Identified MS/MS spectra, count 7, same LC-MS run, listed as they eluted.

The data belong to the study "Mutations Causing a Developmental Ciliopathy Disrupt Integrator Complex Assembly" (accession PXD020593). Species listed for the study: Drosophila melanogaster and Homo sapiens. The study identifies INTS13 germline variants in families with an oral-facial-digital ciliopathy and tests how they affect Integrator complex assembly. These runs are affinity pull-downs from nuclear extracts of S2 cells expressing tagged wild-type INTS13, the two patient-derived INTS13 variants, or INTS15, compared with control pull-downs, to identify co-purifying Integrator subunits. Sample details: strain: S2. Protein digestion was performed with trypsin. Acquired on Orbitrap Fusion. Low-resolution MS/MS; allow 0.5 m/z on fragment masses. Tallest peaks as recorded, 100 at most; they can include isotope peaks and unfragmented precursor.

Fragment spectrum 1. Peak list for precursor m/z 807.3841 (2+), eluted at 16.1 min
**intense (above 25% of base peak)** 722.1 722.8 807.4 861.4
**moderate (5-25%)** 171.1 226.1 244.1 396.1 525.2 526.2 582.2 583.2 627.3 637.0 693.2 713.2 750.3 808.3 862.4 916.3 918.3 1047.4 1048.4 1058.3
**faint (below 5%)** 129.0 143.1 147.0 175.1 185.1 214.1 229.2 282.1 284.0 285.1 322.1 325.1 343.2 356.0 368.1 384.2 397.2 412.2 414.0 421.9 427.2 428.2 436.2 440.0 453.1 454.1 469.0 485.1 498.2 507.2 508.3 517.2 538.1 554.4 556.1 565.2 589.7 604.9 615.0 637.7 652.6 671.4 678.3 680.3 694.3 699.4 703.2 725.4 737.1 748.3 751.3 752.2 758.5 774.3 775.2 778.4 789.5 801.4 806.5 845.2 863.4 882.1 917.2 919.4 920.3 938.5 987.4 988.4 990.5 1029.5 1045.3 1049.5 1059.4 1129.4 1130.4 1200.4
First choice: EAAAAAAAAAAAADNNNR
Conf.: 0.90
Runners-up: none close
Ions assigned:
  244.1 a3
  325.1 b4-H2O
  343.2 b4
  396.1 b5-H2O
  517.2 y4
  556.1 b7
  627.3 b8
  703.2 y6
  774.3 y7
  845.2 y8
  916.3 y9
  917.2 y9 13C
  987.4 y10
  988.4 y10 13C
  1058.3 y11
  1059.4 y11 13C
  1129.4 y12
  1130.4 y12 13C
  1200.4 y13

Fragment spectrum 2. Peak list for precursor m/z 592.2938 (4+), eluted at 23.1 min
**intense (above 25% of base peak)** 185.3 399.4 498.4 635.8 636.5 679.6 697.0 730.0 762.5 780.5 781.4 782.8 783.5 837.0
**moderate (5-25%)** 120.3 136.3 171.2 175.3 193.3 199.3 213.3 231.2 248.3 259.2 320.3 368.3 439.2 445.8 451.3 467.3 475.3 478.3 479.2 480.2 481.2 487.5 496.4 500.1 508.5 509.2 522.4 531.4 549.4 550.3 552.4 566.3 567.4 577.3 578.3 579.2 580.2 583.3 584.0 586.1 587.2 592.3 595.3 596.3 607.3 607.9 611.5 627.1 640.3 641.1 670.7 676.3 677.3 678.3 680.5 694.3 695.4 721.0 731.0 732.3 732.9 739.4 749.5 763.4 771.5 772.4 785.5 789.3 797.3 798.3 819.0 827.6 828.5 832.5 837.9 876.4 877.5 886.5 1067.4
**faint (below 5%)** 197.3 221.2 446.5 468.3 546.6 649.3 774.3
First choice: QFGYVVLTTSGGIMDHEEARR
Conf.: 0.99
Runners-up: none close
Ions assigned:
  120.3 imm F
  136.3 imm Y
  175.3 y1
  259.2 b2-NH3
  399.4 y6 2+ or y10-H2O 3+
  479.2 b4-NH3
  480.2 b4-NH3 13C
  496.4 b4
  522.4 y8 2+
  531.4 y4
  577.3 b11 2+ or b5-H2O
  578.3 b5-NH3
  595.3 b5
  596.3 b5 13C
  607.3 y10 2+
  635.8 y11 2+
  676.3 b6-H2O
  679.6 y12 2+
  694.3 b6
  695.4 b6 13C
  730.0 y13 2+
  780.5 y14 2+
  785.5 b15 2+
  797.3 y6
  798.3 y6 13C
  837.0 y15 2+
  886.5 y16 2+

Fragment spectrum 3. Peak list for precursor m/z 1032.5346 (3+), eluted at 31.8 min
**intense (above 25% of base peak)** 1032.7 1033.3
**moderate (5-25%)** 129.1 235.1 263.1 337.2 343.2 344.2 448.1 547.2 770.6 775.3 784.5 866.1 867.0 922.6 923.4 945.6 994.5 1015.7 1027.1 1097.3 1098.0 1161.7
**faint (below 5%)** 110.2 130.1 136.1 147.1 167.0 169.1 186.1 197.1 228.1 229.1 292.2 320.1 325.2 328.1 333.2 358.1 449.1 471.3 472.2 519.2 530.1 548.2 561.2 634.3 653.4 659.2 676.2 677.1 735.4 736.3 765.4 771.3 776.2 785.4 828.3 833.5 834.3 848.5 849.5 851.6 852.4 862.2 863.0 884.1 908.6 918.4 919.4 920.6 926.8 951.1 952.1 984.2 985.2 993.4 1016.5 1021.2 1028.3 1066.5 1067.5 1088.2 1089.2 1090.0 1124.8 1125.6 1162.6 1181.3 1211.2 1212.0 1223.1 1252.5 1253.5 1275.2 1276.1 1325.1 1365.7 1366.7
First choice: DFGQVEVKPEMIGHYLGEFALTYKPVK
Conf.: 0.99
Runners-up: none close
Ions assigned:
  129.1 y1-H2O
  136.1 imm Y
  147.1 y1
  228.1 y2-H2O
  235.1 a2
  263.1 b2
  292.2 a3
  320.1 b3
  325.2 y3-H2O
  343.2 y3
  448.1 b4
  449.1 b4 13C
  471.3 y4
  519.2 a5
  530.1 b5-NH3
  547.2 b5
  548.2 b5 13C
  634.3 y5
  659.2 b6-NH3
  676.2 b6
  677.1 b6 13C
  735.4 y6
  736.3 y6 13C
  765.4 y13 2+
  775.3 b7
  784.5 b14 2+
  833.5 y14 2+
  848.5 y7
  862.2 y15 2+
  866.1 b15 2+
  919.4 y8
  922.6 b16 2+
  951.1 b17 2+
  984.2 y17 2+
  994.5 y26 3+
  1015.7 b18 2+
  1066.5 y9
  1067.5 y9 13C
  1088.2 y19-H2O 2+
  1089.2 b19 2+
  1097.3 y19 2+
  1124.8 b20 2+
  1181.3 b21 2+
  1252.5 y11
  1275.2 y22 2+
  1365.7 y12
  1366.7 y12 13C

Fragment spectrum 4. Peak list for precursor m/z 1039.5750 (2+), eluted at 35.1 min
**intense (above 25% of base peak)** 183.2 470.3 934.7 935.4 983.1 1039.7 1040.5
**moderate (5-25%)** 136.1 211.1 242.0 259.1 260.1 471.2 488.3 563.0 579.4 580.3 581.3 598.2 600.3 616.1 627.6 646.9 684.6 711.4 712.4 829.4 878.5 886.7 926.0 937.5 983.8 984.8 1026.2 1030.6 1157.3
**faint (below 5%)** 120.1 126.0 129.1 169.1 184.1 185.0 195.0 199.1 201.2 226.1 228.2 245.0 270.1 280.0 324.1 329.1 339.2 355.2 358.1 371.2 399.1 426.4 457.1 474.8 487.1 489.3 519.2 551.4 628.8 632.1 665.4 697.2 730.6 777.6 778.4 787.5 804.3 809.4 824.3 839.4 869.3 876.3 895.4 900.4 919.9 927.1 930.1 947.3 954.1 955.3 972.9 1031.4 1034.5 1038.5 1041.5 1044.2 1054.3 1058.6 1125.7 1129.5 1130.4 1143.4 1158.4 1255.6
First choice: LPPPYEEADELIIQPILK
Conf.: 0.98
Runners-up: none close
Ions assigned:
  136.1 imm Y
  183.2 a2
  211.1 b2
  260.1 y2
  280.0 a3
  355.2 y3-H2O
  470.3 y4
  471.2 y4 13C
  581.3 y5-NH3
  598.2 y5
  711.4 y6
  869.3 a8
  934.7 y16 2+
  937.5 y8
  983.1 y17 2+

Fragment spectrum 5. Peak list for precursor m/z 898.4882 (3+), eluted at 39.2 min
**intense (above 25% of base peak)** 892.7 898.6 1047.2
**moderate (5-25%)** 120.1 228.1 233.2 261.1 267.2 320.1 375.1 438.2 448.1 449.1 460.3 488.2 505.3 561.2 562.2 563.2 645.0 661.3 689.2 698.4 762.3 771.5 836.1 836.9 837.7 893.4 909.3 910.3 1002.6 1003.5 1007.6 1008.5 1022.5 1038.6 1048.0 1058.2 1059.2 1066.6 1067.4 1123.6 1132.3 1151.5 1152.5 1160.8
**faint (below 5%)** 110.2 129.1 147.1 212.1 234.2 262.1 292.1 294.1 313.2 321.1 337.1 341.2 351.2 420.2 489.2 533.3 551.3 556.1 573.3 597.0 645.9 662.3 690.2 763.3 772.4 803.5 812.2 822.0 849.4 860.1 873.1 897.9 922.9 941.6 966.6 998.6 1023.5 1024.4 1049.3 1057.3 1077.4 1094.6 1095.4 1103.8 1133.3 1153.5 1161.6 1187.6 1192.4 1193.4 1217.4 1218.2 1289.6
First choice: IFIGGLPNYLNDDQVKELLLSFGK
Conf.: 0.99
Runners-up: none close
Ions assigned:
  120.1 imm F
  129.1 y1-H2O
  147.1 y1
  233.2 a2
  261.1 b2
  351.2 y3
  420.2 y4-H2O
  438.2 y4
  488.2 b5
  489.2 b5 13C
  533.3 y5-H2O
  551.3 y5
  689.2 y12 2+
  698.4 b7
  803.5 y14 2+
  860.1 y15 2+
  892.7 precursor-H2O 3+
  941.6 y16 2+
  998.6 y17 2+
  1047.2 y18 2+
  1103.8 y19 2+
  1132.3 y20 2+
  1160.8 y21 2+
  1217.4 y22 2+

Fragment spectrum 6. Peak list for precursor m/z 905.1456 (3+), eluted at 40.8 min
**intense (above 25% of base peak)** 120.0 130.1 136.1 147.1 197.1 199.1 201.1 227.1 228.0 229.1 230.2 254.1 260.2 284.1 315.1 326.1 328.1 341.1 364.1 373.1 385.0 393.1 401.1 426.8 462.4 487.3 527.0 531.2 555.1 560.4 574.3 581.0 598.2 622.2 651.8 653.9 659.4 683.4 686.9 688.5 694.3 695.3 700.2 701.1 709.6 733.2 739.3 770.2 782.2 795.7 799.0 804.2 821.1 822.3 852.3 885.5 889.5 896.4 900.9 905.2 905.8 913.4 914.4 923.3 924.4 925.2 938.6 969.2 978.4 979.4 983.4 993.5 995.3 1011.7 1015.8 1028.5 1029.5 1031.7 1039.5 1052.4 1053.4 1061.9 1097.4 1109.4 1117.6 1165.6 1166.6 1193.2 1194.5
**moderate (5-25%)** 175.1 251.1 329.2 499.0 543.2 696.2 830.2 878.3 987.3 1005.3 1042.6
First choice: HLLDFLLAELGTSGSMDGNQQLIIK
Conf.: 0.99
Runners-up: none close
Ions assigned:
  120.0 imm F
  147.1 y1
  251.1 b2
  260.2 y2
  364.1 b3
  373.1 y3
  426.8 b7 2+
  462.4 b8 2+
  686.9 y13-H2O 2+
  739.3 b6
  852.3 b7
  900.9 b17 2+
  913.4 y8
  914.4 y8 13C
  1028.5 y9
  1052.4 b9
  1053.4 b9 13C
  1165.6 b10

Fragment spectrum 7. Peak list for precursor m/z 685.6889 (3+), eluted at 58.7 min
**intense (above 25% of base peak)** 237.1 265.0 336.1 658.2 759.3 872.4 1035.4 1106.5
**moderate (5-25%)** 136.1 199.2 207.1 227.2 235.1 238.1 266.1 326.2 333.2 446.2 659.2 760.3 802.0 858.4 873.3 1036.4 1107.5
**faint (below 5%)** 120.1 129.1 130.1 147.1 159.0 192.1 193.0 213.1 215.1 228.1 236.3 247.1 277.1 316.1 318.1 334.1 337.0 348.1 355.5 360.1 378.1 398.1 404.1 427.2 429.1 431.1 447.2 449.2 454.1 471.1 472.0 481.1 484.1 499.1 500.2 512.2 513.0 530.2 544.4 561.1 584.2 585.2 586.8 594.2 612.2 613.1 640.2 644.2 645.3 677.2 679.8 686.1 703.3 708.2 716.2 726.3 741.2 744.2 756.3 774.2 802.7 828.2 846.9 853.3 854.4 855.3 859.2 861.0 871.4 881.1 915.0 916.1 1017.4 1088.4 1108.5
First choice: IIILDEADSMTHAAQSALR
Conf.: 0.90
Runners-up: none close
Ions assigned:
  199.2 a2
  227.2 b2
  446.2 y4
  447.2 y4 13C
  645.3 y6
  802.0 y15 2+
  853.3 y8
  858.4 y16 2+
  915.0 y17 2+